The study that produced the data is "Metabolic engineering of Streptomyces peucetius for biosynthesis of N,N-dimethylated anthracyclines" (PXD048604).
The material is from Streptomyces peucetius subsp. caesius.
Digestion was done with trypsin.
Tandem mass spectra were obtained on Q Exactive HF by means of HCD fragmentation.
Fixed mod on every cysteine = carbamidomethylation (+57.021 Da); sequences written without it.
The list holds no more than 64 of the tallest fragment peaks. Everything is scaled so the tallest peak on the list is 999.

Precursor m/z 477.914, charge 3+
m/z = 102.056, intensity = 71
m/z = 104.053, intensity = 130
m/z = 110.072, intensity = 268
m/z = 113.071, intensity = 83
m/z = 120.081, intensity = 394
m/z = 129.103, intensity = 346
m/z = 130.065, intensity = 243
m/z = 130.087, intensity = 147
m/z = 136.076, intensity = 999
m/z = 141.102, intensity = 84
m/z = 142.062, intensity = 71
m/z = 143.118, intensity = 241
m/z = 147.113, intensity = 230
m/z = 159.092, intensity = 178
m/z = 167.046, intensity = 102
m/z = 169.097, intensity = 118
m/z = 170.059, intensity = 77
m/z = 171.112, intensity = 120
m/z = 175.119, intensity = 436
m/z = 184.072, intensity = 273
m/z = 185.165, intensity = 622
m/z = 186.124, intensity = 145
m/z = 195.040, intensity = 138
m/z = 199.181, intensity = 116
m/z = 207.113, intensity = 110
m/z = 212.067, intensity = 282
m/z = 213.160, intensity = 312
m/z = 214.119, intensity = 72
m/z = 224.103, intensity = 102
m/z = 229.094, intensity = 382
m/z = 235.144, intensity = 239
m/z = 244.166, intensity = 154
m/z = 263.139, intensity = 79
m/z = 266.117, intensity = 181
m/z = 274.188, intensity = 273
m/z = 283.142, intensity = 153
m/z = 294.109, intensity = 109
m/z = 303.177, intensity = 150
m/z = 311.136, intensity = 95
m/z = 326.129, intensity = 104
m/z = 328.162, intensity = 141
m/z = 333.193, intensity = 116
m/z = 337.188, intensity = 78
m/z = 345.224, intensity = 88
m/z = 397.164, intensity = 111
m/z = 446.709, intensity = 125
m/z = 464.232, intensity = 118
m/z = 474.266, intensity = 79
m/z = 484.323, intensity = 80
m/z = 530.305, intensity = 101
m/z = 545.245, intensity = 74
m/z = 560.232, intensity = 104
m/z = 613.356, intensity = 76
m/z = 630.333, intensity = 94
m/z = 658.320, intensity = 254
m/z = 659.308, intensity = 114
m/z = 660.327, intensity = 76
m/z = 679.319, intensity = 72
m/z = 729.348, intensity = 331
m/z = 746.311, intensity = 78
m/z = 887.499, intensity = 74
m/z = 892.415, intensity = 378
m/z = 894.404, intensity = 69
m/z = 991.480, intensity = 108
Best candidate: NNVLVYAGHMWK - 0.99
Elemental formula: C66H98N18O16S | Explained intensity: 43% | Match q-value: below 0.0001 | From protein: 3-isopropylmalate dehydrogenase (leuB, A0ABY6IC86) | Observed mass: 1430.720 Da
Marked peaks: 147.113 is y1, 333.193 is y2, 464.232 is y3, 658.320 is y5, 729.348 is y6, 892.415 is y7, 446.709 is y7(2+), 991.480 is y8, 229.094 is b2, 328.162 is b3, 129.103 is y1-H2O, 130.087 is y1-NH3, 212.067 is b2-NH3, 311.136 is b3-NH3, 326.129 is internal GHM, 397.164 is internal AGHM, 104.053 is M immonium, 110.072 is H immonium, 136.076 is Y immonium, 159.092 is W immonium